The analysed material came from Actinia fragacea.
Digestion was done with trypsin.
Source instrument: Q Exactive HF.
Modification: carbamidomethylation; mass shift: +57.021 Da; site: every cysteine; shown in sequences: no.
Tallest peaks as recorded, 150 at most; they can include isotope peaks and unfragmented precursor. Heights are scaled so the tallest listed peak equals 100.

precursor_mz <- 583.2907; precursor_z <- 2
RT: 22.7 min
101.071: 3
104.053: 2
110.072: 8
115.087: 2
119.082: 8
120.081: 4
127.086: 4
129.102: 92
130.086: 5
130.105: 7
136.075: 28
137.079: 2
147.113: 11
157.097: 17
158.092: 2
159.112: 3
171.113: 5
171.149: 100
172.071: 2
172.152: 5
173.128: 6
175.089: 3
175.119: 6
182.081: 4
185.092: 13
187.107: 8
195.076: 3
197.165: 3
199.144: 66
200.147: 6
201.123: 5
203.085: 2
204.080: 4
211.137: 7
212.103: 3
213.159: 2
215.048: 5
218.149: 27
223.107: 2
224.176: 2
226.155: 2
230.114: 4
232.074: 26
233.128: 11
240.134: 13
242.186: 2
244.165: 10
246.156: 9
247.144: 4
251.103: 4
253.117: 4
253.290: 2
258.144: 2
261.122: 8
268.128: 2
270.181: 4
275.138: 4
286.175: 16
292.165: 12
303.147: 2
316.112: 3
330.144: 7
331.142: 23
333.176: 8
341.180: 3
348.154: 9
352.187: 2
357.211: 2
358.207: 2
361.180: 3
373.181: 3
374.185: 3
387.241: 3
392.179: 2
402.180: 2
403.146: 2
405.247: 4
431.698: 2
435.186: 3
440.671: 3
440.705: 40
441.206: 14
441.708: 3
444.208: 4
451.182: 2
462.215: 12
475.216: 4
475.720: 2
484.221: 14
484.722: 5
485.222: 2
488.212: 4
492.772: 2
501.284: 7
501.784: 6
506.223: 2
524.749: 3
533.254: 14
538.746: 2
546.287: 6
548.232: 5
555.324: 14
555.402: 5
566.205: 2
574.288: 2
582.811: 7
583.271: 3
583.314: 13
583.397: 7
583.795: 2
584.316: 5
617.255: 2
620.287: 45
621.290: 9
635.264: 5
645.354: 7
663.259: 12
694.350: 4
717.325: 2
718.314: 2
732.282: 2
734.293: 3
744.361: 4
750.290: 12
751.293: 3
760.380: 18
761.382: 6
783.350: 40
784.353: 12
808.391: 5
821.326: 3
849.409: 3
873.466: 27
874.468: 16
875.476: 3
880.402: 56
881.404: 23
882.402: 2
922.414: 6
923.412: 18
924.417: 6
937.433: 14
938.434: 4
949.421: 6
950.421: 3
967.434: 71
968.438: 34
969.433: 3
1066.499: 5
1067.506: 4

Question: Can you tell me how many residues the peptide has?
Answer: 11 residues in total.

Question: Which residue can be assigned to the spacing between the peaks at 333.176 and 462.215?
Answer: The gap equals 129.039 and corresponds to glutamate (E), which has a residue mass of 129.043.

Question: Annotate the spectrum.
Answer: 171.149: a2; 129.102: y1-H2O; 967.434: y9; 199.144: b2; 880.402: y8; 620.287: y6; 440.705: y8^2+; 783.350: y7; 968.438: y9 M+1; 136.075: Y immonium; 218.149: y2; 881.404: y8 M+1; 157.097: int SP-CO; 286.175: b3; 484.221: y9^2+; 441.206: y8^2+ M+1; 533.254: y5; 185.092: int SP; 663.259: int PYSAED; 462.215: y4; 784.353: y7 M+1; 233.128: int PY-CO; 147.113: y1; 348.154: int SPY; 621.290: y6 M+1; 187.107: int VS; 261.122: int PY; 333.176: y3; 330.144: int SPY-H2O; 130.105: y1-H2O M+1; 949.421: y9-H2O; 546.287: b5; 200.147: b2 M+1; 172.152: a2 M+1; 1066.499: y10; 548.232: int PYSAE; 201.123: y2-NH3; 484.722: y9^2+ M+1; 130.086: y1-NH3; 1067.506: y10 M+1; 475.216: y9-H2O^2+; 251.103: int YS; 444.208: y4-H2O; 524.749: y10-H2O^2+; 435.186: int SPYS; 969.433: y9 M+2; 950.421: y9-H2O M+1; 441.708: y8^2+ M+2; 316.112: int AED; 159.112: int VS-CO; 882.402: y8 M+2; 392.179: y7^2+; 574.288: precursor-H2O^2+; 475.720: y9-H2O^2+ M+1; 431.698: y8-H2O^2+; 403.146: int SAED; 223.107: int YS-CO; 137.079: Y immonium M+1; 451.182: int YSAE; 485.222: y9^2+ M+2

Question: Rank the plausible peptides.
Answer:
  VVSPYSAEDAK: 99%

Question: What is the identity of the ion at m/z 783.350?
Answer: The ion y7 accounts for m/z 783.350: the last 7 residues (YSAEDAK), charge 1+.